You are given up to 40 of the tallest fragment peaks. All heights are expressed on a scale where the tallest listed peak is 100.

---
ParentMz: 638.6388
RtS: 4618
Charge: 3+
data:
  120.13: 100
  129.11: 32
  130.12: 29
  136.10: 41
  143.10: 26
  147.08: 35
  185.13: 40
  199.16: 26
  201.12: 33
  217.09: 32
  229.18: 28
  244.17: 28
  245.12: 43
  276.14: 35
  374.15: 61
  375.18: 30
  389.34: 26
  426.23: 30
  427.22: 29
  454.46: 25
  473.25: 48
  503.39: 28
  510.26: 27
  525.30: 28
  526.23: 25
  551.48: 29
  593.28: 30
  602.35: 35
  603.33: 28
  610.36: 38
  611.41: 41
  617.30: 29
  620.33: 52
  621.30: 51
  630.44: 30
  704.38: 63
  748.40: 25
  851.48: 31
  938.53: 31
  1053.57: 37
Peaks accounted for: y1 at 147.08, y2 at 276.14, y3 at 389.34, y5 at 617.30, y6 at 704.38, y7 at 851.48, y7^2 at 426.23, y8 at 938.53, y9 at 1053.57, b2 at 245.12, b3 at 374.15, b4 at 473.25, b5 at 620.33, b6 at 748.40, y1-18 at 129.11, a2 at 217.09, immonium F at 120.13
Putative peptide: DEEVFQLDSFSDLIEK, probability 99%
Theoretical neutral mass: 1912.8942 Da
Mass error: +0.2 ppm
Share of listed intensity explained: 49%
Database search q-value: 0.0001
Protein: VWFA domain-containing protein (A0A913XZF9)
Residues: 388-403
Species: Exaiptasia diaphana
Neutral mass: 1912.895 Da

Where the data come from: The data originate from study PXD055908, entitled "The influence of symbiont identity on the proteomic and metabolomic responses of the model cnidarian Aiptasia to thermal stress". Sample source (organism): Exaiptasia diaphana. Sample conditions: material: host tissue fraction (symbionts removed). Digestion was done with trypsin. Recorded with HCD fragmentation (instrument: Orbitrap Fusion Lumos). Fragment masses are of low resolution, good to about 0.5 m/z.